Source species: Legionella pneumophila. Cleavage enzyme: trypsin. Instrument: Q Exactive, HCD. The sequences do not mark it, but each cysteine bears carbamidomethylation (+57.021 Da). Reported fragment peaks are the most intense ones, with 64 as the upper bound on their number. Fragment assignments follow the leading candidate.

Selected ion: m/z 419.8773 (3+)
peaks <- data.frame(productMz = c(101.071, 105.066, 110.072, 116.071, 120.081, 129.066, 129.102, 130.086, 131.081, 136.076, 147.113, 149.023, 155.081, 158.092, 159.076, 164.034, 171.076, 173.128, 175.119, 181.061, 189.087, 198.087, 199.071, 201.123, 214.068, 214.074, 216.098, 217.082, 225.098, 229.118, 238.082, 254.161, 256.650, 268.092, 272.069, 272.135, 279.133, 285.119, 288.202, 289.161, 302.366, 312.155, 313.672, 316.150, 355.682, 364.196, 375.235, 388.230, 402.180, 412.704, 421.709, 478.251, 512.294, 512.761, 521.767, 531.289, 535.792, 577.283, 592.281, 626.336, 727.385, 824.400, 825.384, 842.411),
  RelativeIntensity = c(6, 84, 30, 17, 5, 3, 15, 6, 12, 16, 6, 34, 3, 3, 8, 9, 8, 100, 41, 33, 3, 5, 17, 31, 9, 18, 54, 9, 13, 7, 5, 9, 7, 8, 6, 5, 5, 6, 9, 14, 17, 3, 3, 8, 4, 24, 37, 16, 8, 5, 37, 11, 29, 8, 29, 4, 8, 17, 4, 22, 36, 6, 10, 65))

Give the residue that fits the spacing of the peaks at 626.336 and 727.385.
The two peaks differ by 101.049; this matches threonine (T), residue mass 101.048.

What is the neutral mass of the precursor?
It is 1256.610 Da, since (m/z − 1.00728) × 3 gives that value.

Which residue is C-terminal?
Residue: arginine (R).

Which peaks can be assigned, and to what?
101.071 is immonium Q | 110.072 is immonium H | 158.092 is y1-NH3 | 173.128 is int SL-CO | 175.119 is y1 | 189.087 is int DT-CO | 198.087 is b2-H2O | 199.071 is b2-NH3 | 201.123 is int SL | 216.098 is b2 | 217.082 is int DT | 225.098 is int HS | 229.118 is int LD | 256.650 is y4++ | 285.119 is b3-H2O | 288.202 is y2 | 313.672 is y5++ | 316.150 is int SLD | 355.682 is y6-NH3++ | 364.196 is y6++ | 375.235 is y3 | 412.704 is y7-H2O++ | 421.709 is y7++ | 478.251 is y8++ | 512.294 is y4 | 512.761 is y9-H2O++ | 521.767 is y9++ | 577.283 is y10-NH3++ | 626.336 is y5 | 727.385 is y6 | 824.400 is y7-H2O | 825.384 is y7-NH3 | 842.411 is y7

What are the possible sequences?
SQSLDTNHSLR
How sure: 99%

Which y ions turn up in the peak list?
y1, y2, y3, y4, y5, y6, y7, y8 and y9.

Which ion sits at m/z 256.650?
m/z 256.650 is y4++: the last 4 residues (HSLR), charge 2+.